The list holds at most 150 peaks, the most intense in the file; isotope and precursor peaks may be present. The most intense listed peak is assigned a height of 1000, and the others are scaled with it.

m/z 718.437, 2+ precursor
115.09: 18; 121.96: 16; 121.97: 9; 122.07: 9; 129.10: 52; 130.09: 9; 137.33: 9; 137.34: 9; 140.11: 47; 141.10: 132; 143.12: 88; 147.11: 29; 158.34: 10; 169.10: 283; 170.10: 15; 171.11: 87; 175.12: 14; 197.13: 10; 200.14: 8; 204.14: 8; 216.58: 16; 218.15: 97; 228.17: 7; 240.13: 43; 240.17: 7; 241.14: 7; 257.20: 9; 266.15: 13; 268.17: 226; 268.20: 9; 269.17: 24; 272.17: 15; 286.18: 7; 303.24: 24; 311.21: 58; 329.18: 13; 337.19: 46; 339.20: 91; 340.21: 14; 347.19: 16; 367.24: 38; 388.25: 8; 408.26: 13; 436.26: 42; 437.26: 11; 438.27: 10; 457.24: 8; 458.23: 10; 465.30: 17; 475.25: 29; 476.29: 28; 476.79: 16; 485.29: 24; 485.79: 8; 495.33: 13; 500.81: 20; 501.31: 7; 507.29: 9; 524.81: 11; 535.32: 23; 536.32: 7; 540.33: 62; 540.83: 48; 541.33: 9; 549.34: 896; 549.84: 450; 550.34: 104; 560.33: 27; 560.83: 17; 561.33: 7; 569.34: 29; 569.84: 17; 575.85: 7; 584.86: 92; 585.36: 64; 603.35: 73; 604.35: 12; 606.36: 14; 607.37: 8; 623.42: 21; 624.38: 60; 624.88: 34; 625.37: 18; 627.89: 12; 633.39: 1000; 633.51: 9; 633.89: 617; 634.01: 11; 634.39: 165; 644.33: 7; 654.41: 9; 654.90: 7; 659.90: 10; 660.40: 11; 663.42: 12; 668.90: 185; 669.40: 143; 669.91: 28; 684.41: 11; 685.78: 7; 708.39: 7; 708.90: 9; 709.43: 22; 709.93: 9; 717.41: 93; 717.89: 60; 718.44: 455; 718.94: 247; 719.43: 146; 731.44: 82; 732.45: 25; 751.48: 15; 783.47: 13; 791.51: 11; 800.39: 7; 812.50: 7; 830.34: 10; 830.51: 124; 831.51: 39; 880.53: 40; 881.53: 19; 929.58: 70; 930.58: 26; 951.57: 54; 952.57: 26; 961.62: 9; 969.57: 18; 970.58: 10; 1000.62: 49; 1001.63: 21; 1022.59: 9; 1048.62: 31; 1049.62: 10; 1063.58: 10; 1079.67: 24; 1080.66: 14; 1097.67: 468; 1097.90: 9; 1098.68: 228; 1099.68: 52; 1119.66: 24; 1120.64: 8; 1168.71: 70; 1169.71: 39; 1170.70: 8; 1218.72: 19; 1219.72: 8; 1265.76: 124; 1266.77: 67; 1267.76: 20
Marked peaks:
y1 +K: 147.11
y2 +A: 218.15
y3 +E: 347.19
y4 +Q: 475.25
y5 +K: 603.35
y6 +K: 731.44
y7 +V: 830.51
y8 +V: 929.58
y8++: 465.30
y9 +A: 1000.62
y9++: 500.81
y10 +P: 1097.67
y10++: 549.34
y11 +A: 1168.71
y11++: 584.86
y12 +P: 1265.76
y12++: 633.39
y13++ +A: 668.90
b2 +VA: 171.11
b3 +P: 268.17
b4 +A: 339.20
b5 +P: 436.26
b6 +A: 507.29
b7 +V: 606.36
b10 +VKK: 961.62
b12 +QE: 1218.72
y1-H2O: 129.10
y1-NH3: 130.09
y2-H2O: 200.14
y3-H2O: 329.18
y4-H2O: 457.24
y7-H2O: 812.50
y10-H2O: 1079.67
y10-H2O++: 540.33
y11-H2O++: 575.85
y12-H2O++: 624.38
y13-H2O++: 659.90
y13-NH3++: 660.40
b9-H2O++: 408.26
a2: 143.12
a3: 240.17
a4: 311.21
parent-H2O++: 709.43
parent++: 718.44
internal AP-CO: 141.10
internal AP: 169.10
internal VK: 228.17
internal APA: 240.13
internal KK: 257.20
internal PAP: 266.15
internal APAP: 337.19
internal PAVV: 367.24
internal PAVVK: 495.33
internal PAPAVV: 535.32
internal PAVVKK: 623.42
internal AP isotope: 170.10
internal APA isotope: 241.14
b3 isotope: 269.17
b4 isotope: 340.21
b5 isotope: 437.26
y9++ isotope: 501.31
internal PAPAVV isotope: 536.32
y10-H2O++ isotope: 540.83
y10-H2O++ 2nd isotope: 541.33
y10++ isotope: 549.84
y10++ 2nd isotope: 550.34
y11++ isotope: 585.36
y5 isotope: 604.35
b7 isotope: 607.37
y12-H2O++ isotope: 624.88
y12++ isotope: 633.89
y12++ 2nd isotope: 634.39
y13++ isotope: 669.40
y13++ 2nd isotope: 669.91
parent-H2O++ isotope: 709.93
parent++ isotope: 718.94
y6 isotope: 732.45
y7 isotope: 831.51
y8 isotope: 930.58
y9 isotope: 1001.63
y10 isotope: 1098.68
y10 2nd isotope: 1099.68
y11 isotope: 1169.71
b12 isotope: 1219.72
y12 isotope: 1266.77
y12 2nd isotope: 1267.76
Candidate sequences: {"VAPAPAVVKKQEAK": "very high"}
Modified residues: none
Molecular formula: C65H114N18O18
Backbone bonds with an ion: 13 of 13
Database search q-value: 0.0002
Organism: Homo sapiens
Residues whose order the peaks leave open: none

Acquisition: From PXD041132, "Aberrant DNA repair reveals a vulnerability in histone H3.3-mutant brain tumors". The sample under study is from Homo sapiens. Recorded for this sample: strain: U2OS; material: cells (histone gel bands from total extract). Digest: trypsin. Acquisition: HCD on Q Exactive HF.